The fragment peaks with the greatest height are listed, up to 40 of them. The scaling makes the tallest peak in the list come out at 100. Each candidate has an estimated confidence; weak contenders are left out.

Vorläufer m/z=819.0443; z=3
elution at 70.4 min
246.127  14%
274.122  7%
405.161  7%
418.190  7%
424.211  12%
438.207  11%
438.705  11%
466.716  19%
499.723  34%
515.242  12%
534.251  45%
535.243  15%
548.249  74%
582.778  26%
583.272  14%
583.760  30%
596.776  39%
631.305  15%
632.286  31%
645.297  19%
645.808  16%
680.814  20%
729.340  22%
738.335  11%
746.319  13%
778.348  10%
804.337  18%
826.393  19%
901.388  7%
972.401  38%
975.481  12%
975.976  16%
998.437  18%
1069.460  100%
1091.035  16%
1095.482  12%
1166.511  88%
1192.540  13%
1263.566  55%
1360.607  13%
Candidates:
#1 YGPQ(deam)YGHPPPPPPPPEYGPHADS - probable, 90%
Modifications: deamidation on Q4
Molecular formula: C115H151N27O34
Precursor error: +7.9 ppm
Explained intensity: 69%
Protein: Heterogeneous nuclear ribonucleoprotein L (HNRNPL, P14866)
Position in protein: 359-381
Measured neutral mass: 2454.111 Da
Order not shown by the fragments: Y1-H7, P15-E16, Y17-S23
What each peak is: 1069.460 y(10) | 1166.511 y(11) | 548.249 b(10)++ | 1263.566 y(12) | 596.776 b(11)++ | 972.401 y(9) | 499.723 b(9)++ | 632.286 y(12)++ | 583.760 y(11)++ | 729.340 y(14)++ | 680.814 y(13)++ | 645.297 b(12)++ | 826.393 y(16)++ | 804.337 b(7) | 998.437 b(9) | 1192.540 b(11) | 746.319 y(7) | 1360.607 y(13) | 1095.482 b(10) | 901.388 b(8)

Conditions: In terms of species, the sample is from Homo sapiens. Experimental condition: run type: fraction series; material: cell lysate tryptic digest; method: 2D SCX-RP UHPLC-MS/MS, long gradients; fraction: SCX 500 mM salt step. MS/MS fragmentation: HCD.